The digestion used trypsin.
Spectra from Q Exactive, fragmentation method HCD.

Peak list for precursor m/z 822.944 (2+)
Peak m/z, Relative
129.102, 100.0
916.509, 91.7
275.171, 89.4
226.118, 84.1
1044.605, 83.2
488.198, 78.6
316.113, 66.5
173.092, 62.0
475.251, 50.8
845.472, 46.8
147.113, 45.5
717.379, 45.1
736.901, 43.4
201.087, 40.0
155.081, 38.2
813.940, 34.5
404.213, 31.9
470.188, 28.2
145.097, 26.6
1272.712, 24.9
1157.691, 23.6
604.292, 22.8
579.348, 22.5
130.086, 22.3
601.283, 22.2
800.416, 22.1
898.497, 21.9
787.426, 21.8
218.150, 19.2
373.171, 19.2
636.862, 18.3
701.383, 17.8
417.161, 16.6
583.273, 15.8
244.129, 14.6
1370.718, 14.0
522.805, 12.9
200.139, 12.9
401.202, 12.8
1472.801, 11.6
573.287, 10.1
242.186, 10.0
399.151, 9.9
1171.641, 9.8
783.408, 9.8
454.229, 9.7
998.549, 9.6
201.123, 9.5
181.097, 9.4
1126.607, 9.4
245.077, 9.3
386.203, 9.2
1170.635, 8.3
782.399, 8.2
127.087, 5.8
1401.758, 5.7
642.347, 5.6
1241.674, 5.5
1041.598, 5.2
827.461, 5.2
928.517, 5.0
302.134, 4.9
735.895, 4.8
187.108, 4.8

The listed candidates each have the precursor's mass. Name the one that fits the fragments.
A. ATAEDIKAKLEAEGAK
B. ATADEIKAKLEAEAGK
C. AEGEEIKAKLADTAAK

Answer: A (ATAEDIKAKLEAEGAK). Looking at matched b and y ions, we get 31 for A, 27 for B and 4 for C.

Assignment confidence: near certain, 99%
Matched peaks: y1-H2O at 129.102, y9 at 916.509, y3 at 275.171, b3-H2O at 226.118, y10 at 1044.605, b5 at 488.198, int. AED at 316.113, b2 at 173.092, y5 at 475.251, y8 at 845.472, y1 at 147.113, y7 at 717.379, y14^2 at 736.901, int. AE at 201.087, b2-H2O at 155.081, precursor-H2O^2 at 813.940, y4 at 404.213, b5-H2O at 470.188, a2 at 145.097, y12 at 1272.712, y11 at 1157.691, y6 at 604.292, y11^2 at 579.348, y1-NH3 at 130.086, b6 at 601.283, b8 at 800.416, y9-H2O at 898.497, y15^2 at 787.426, y2 at 218.150, b4 at 373.171, y12^2 at 636.862, y13^2 at 701.383, int. TAED at 417.161, b6-H2O at 583.273, b3 at 244.129, b13 at 1370.718, y10^2 at 522.805, y2-H2O at 200.139, y14 at 1472.801, a6 at 573.287, int. IK at 242.186, b11 iso1 at 1171.641, y2-NH3 at 201.123, int. ED at 245.077, y4-H2O at 386.203, b11 at 1170.635, b8-H2O at 782.399, y13 at 1401.758, b12 at 1241.674, b10 at 1041.598, y8-H2O at 827.461, b9 at 928.517, int. TAE at 302.134